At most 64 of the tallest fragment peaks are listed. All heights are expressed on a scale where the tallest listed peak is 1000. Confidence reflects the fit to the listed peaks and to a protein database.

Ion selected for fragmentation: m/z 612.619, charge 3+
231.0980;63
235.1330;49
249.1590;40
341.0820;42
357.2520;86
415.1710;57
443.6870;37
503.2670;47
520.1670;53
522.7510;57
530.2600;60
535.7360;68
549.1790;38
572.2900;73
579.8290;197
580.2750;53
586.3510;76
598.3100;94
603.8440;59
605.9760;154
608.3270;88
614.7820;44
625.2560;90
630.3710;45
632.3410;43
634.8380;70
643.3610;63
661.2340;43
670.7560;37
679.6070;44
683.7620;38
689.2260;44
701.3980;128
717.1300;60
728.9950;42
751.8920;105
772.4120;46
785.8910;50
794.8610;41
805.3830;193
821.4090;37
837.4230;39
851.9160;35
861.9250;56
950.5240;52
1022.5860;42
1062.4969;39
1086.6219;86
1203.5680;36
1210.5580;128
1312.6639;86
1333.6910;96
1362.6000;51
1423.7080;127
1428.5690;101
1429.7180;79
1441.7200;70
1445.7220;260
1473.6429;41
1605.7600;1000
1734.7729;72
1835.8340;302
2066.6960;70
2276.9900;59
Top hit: TEC(cam)C(cam)QAADKAAC(cam)LLPK
Confidence in the match: confident, 99%
Chemical formula: C74H126N22O26S3; Monoisotopic mass: 1834.8376 Da; Explained intensity: 34%; Bond coverage: 8 of 15; Neutral mass: 1834.835 Da
Ions assigned: b2 at 231.0980, y3 at 357.2520, int. C(cam)C(cam)QA at 520.1670, y5 at 630.3710, y12-NH3++ at 634.8380, y12++ at 643.3610, b12++ at 683.7620, y6 at 701.3980, y14-NH3++ at 794.8610, y13 at 1445.7220, y14 at 1605.7600, y15 at 1734.7729

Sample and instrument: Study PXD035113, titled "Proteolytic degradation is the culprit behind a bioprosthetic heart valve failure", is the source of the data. The sample originates from Homo sapiens. The digest was prepared with trypsin. Mass spectrometer used: maXis.